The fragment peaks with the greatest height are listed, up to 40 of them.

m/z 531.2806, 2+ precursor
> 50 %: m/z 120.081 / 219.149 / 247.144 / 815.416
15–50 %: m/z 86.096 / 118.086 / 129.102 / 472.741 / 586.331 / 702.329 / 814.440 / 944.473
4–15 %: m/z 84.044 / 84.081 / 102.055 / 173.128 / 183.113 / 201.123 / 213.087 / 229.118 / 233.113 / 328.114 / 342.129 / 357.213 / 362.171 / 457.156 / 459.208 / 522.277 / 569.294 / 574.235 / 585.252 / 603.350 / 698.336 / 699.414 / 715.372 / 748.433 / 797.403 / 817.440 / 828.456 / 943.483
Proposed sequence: FVIKDPDEV
Chance of being right: 0.99
Modifications: none; Cleavages seen: 5 of 8; Precursor neutral mass: 1060.547 Da; Residues whose order the peaks leave open: F1-V2, P6-E8
Fragment ions:
- 84.04: immonium E-H2O
- 84.08: immonium K-NH3
- 86.10: immonium L/I
- 102.06: immonium E
- 118.09: y(1)
- 120.08: immonium F
- 213.09: DP internal
- 219.15: a(2)
- 229.12: y(2)-H2O
- 247.14: b(2)
- 328.11: DPD internal
- 342.13: PDE internal
- 357.21: IKD internal
- 457.16: DPDE internal
- 459.21: y(4)
- 472.74: b(8)++
- 522.28: precursor-H2O++
- 574.24: y(5)
- 603.35: b(5)
- 702.33: y(6)
- 797.40: y(7)-H2O
- 944.47: b(8)
Likely also present: FVDLPTRNV (2+, m/z 530.79): b(3) 362.17, y(5) 586.33, y(6) 699.41, y(7) 814.44

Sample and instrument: The sample was prepared from Homo sapiens. Recorded for this sample: run type: fraction series; strain: SK-N-MC expressing HLA-A*02:01; material: cells; health: Ewing sarcoma; treatment: interferon gamma; dose: 100 IU/mL; time: 24 h; extract: HLA class I peptides (bb7.2 immunoprecipitation); fraction: 8. Data were acquired on peptides that had not been treated with a protease. Fragmentation: HCD; instrument: Orbitrap Fusion.